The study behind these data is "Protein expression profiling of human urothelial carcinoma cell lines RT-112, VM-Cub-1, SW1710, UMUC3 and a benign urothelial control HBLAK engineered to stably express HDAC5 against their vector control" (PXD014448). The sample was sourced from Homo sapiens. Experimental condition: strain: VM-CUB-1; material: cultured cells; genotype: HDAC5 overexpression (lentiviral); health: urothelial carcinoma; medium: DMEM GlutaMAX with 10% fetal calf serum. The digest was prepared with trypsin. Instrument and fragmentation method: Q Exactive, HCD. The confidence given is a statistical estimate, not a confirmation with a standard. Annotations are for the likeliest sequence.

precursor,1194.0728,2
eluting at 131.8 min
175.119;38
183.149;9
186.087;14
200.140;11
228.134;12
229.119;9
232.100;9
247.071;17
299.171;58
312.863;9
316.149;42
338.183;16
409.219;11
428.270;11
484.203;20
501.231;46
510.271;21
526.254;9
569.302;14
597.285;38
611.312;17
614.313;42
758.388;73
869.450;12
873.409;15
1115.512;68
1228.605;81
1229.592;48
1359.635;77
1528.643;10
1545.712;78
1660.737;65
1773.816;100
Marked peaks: y1 at 175.119 | int AN at 186.087 | int NI-CO at 200.140 | int NI at 228.134 | int DI at 229.119 | int IAN at 299.171 | b3 at 316.149 | y2 at 338.183 | y3 at 409.219 | b5-NH3 at 484.203 | b5 at 501.231 | y4 at 510.271 | b6-NH3 at 597.285 | y5 at 611.312 | b6 at 614.313 | y6 at 758.388 | y7 at 873.409 | y9 at 1115.512 | y10 at 1228.605 | y11 at 1359.635 | y12 at 1545.712 | y13 at 1660.737 | y14 at 1773.816
Peptide: SDIANILDWMLNQDFTTAYR
How sure: near certain
Mods: none
Theoretical neutral mass: 2386.1263 Da
Mass error: +2.0 ppm
Share of listed intensity explained: 86%
Cleavages seen: 15 of 19
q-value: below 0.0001
Species: Homo sapiens
Precursor neutral mass: 2386.131 Da
Order not fixed by the main ion series: S1-I3, A4-N5, N12-Q13